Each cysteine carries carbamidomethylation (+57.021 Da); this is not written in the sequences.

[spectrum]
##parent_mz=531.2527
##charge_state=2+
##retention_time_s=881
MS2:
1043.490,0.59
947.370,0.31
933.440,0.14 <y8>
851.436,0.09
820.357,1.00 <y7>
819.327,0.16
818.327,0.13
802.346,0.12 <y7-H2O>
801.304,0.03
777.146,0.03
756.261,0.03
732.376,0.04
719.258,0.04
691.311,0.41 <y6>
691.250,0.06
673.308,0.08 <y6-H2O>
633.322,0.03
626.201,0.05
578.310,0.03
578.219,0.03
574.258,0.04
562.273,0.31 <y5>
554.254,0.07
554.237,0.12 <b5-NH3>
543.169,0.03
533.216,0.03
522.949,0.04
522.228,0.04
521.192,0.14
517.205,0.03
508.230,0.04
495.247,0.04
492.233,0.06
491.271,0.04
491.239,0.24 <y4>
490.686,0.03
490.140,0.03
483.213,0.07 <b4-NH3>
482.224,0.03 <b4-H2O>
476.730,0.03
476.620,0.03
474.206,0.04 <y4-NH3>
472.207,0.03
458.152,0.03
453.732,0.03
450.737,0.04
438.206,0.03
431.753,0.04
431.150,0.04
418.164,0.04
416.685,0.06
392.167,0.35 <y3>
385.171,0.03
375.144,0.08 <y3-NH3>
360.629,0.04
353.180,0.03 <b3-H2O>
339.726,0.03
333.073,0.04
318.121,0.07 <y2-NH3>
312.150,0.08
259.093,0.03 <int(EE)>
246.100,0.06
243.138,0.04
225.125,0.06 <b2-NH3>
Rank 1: QLEEAVGCR [firm]
Mods: only the fixed ones
Calculated monoisotopic mass: 1060.4971 Da
Mass error: -5.9 ppm
Matched intensity: 51%
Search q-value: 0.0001
From protein: NLR family pyrin domain containing 13 (NLRP13, G3MYV6)
Residues: 543-551

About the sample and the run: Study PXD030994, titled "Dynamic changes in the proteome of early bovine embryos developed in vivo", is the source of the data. The material is from Bos taurus. The proteins underwent trypsin digestion. Instrument | timsTOF Pro.